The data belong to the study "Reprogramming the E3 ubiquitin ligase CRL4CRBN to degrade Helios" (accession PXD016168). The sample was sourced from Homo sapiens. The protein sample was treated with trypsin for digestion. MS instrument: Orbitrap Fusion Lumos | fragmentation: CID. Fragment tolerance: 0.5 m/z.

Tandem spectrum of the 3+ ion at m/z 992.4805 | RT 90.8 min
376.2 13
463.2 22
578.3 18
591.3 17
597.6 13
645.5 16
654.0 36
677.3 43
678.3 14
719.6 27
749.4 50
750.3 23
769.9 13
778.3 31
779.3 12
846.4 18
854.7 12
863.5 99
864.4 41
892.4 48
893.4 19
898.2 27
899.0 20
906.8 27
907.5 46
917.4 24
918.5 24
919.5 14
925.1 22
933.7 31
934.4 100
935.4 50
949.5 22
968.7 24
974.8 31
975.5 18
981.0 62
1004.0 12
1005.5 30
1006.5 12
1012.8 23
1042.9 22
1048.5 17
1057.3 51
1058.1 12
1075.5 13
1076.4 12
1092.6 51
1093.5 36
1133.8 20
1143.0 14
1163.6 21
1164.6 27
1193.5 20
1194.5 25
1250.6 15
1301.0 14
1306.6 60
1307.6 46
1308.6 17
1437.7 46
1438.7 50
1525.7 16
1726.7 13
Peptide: [+229.1629]-STC[+57.0215]VTNGPFIMSSNSASAANGNDSK[+229.1629] - very high, 99%
PTMs: a TMT 6/10/11-plex tag on the N-terminus, carbamidomethylation on C3 and a TMT 6/10/11-plex tag on K25 | Error: +1.0 ppm | Explained intensity: 65% | Bond coverage: 17 of 24 | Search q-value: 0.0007 | Specificity: one end was not made by the enzyme | Order not shown by the fragments: S1-V4, P8-F9, S12-N14, N22-D23
Peak assignments: y1+ = 376.2; y2+ = 463.2; y5+ = 749.4; y7+ = 934.4; y8+ = 1005.5; y9+ = 1092.6; y10+ = 1163.6; y11+ = 1250.6; y14++ = 769.9; y19++ = 1042.9; b4+ = 677.3; b5+ = 778.3; b6+ = 892.4; b7+ = 949.5; b9+ = 1193.5; b10+ = 1306.6; b10++ = 654.0; b11+ = 1437.7; b15++ = 906.8; b19++ = 1057.3; b21++ = 1143.0; b24++ = 1301.0; y6-NH3+ = 846.4; y7-NH3+ = 917.4; y9-NH3+ = 1075.5; y3+ or b3+ = 578.3; y6+ or b14++ = 863.5; b4+ 13C = 678.3; y5+ 13C = 750.3; b5+ 13C = 779.3; b6+ 13C = 893.4; y7+ 13C = 935.4; y8+ 13C = 1006.5; y9+ 13C = 1093.5; b10+ 13C = 1307.6; b11+ 13C = 1438.7